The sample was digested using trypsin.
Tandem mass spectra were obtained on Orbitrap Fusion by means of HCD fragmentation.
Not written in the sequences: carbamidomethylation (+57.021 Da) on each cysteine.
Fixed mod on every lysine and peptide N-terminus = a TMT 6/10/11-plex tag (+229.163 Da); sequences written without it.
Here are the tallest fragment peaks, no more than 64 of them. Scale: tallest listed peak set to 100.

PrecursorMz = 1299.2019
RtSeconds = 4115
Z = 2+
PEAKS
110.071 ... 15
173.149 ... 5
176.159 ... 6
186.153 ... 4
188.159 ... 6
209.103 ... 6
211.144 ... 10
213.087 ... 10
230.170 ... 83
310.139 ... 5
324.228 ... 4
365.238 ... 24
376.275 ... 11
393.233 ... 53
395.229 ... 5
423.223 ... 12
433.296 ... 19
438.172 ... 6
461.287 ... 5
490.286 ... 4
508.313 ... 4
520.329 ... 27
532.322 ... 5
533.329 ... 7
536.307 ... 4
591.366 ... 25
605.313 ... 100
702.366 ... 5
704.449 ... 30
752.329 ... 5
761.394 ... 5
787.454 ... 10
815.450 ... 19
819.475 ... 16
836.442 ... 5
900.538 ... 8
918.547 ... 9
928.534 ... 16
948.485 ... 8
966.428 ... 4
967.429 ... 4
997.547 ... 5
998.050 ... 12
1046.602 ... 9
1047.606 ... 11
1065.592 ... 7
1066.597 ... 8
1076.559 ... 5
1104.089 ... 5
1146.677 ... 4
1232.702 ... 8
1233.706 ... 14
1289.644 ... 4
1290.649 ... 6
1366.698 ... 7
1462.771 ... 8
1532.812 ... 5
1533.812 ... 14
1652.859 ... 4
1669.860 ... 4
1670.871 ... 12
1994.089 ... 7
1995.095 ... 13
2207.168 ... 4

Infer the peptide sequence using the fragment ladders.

The precursor's neutral mass is 2596.389 Da, given m/z 1299.2019 and charge 2+.

y-ion series, C-terminus onward, starting at 19.018 (water plus a proton):
y1 376.275: +357.257 = K(+229.16)
y2 433.296: +57.021 = G
y3 520.329: +87.033 = S
y4 591.366: +71.037 = A
y5 704.449: +113.083 = L/I
y6 819.475: +115.026 = D
y7 918.547: +99.072 = V
y8 1046.602: +128.055 = Q
y10 1232.702: +186.100 = maybe S + V; order not shown
y? 1532.812: +300.110 = maybe H + Y, or N + W; order not shown
y? 1669.860: +137.048 = H
From the last y ion to the intact peptide (MH+): 927.54 = a gap of unknown composition

Starting from a proton (1.007), the b series reads from the N-terminus:
b1 393.233: +392.226 = Y with the terminal +229.16
b2 490.286: +97.053 = P
b3 605.313: +115.027 = D
b4 702.366: +97.053 = P
b5 815.450: +113.084 = L/I
b6 928.534: +113.084 = L/I
b7 1065.592: +137.058 = H

Putting the steps together: YPDPLLH{300.110}{186.100}QVDLASGK. This is not a full sequence. Each L may be isoleucine.

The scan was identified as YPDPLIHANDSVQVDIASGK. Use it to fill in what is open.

300.110 Da is AND, whose residues add up to 300.107.
186.100 Da is SV, whose residues add up to 186.100.
Total: 2596.390 Da calculated, 2596.389 Da from the precursor.

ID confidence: firm
Fragment ions: 605.313 (b3+), 230.170 (tag ion), 393.233 (b1+), 704.449 (y5+), 520.329 (y3+), 591.366 (y4+), 365.238 (a1+), 815.450 (b5+), 433.296 (y2+), 819.475 (y6+), 928.534 (b6+), 110.071 (immonium H), 423.223 (int PDPL), 1047.606 (y8+ M+1), 376.275 (y1+), 211.144 (int PL), 787.454 (a5+), 213.087 (int PD), 918.547 (y7+), 1046.602 (y8+), 900.538 (y7-H2O+), 1232.702 (y10+), 1066.597 (b7+ M+1), 1065.592 (b7+), 438.172 (int HAND), 209.103 (int HA), 532.322 (int PLIHA), 1532.812 (y13+), 702.366 (b4+), 461.287 (int PLIH), 310.139 (int PDP), 490.286 (b2+), 324.228 (int PLI), 536.307 (int PDPLI), 1669.860 (y14+)